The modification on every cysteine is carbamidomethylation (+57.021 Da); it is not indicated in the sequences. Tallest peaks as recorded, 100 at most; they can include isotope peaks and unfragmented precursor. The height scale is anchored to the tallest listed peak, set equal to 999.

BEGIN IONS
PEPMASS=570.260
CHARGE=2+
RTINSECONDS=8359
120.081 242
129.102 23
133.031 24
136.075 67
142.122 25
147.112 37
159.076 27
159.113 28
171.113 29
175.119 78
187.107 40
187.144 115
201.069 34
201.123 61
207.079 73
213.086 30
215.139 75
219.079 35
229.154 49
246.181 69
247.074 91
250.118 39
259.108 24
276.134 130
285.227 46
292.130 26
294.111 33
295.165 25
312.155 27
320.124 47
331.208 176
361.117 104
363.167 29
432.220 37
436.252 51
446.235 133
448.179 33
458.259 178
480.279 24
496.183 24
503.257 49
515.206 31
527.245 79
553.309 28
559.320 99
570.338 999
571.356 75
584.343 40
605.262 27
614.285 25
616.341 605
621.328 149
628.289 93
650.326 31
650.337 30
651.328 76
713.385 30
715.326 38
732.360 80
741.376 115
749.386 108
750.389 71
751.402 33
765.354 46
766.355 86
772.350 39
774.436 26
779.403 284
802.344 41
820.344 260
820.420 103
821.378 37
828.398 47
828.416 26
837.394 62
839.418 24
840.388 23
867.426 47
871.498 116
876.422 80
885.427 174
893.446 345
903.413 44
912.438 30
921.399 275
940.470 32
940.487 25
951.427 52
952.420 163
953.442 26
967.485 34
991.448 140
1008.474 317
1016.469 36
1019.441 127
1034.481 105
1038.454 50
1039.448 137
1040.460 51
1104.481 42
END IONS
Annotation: 175.12 -> y1; 331.21 -> y3; 446.24 -> y4; 559.32 -> y5; 616.34 -> y6; 779.40 -> y7; 893.45 -> y8; 1008.47 -> y9; 247.07 -> b2; 361.12 -> b3; 876.42 -> y8-NH3; 991.45 -> y9-NH3; 219.08 -> a2; 136.08 -> immonium Y
Proposed peptide: MDNYGIDGVR
Assignment confidence: confident
Also possible: none close
Mods: none | Calculated monoisotopic mass: 1138.5077 Da | Precursor neutral mass: 1138.505 Da

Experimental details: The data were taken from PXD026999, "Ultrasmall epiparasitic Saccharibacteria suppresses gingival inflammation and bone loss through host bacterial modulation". Species: Schaalia odontolytica. The sample: material: cell wall; medium: brain heart infusion (BHI) broth; time: 24 h growth; extract: mutanolysin-released cell wall proteins. The digesting enzyme was trypsin. The experiment used Orbitrap Fusion as its mass spectrometer.